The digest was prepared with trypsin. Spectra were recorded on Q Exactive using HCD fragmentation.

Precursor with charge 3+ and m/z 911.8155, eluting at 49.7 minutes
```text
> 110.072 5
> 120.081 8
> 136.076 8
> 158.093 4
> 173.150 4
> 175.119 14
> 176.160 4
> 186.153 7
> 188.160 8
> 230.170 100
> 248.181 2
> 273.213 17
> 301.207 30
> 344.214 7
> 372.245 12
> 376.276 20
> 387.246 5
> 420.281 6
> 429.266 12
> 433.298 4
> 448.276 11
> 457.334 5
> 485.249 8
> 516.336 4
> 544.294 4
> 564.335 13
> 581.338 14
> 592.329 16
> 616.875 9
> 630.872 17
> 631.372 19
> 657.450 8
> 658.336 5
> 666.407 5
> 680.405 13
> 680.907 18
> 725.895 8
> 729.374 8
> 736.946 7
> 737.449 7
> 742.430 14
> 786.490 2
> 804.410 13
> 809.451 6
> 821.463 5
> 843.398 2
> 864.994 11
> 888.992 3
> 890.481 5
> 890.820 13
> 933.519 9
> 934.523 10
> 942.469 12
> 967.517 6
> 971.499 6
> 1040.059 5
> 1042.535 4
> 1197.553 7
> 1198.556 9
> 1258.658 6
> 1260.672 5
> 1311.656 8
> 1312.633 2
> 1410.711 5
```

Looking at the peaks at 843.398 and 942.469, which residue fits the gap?
The gap equals 99.071 and corresponds to valine (V), which has a residue mass of 99.068.

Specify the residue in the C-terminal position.
Arginine, written R.

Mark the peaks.
120.08 = immonium F, 136.08 = immonium Y, 158.09 = y1-NH3, 175.12 = y1, 230.17 = tag ion, 273.21 = a1, 301.21 = b1, 372.25 = b2, 429.27 = b3, 485.25 = y3, 564.34 = a4, 581.34 = b7++, 592.33 = b4, 630.87 = b8++, 631.37 = b8++ M+1, 680.41 = b9++, 680.91 = b9++ M+1, 736.95 = b10++, 737.45 = b10++ M+1, 804.41 = b6, 843.40 = y7, 890.48 = precursor-CH4SO+++, 890.82 = precursor-CH4SO+++ M+1, 942.47 = y8, 1197.55 = y11-CH4SO, 1198.56 = y11-CH4SO M+1

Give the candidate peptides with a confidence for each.
(+229.16)-AAGYPDK(+229.16)VVIGM(+15.99)DVAASEFYR
Match probability: 99%

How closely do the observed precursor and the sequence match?
The m/z should be 911.8156 in theory, so the error is -0.1 ppm.

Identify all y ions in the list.
y1, y3, y7 and y8.

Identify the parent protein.
Beta-enolase (Eno3, P21550), residues 233 to 253.

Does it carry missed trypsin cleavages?
Missed cleavage count: 1; located after K7.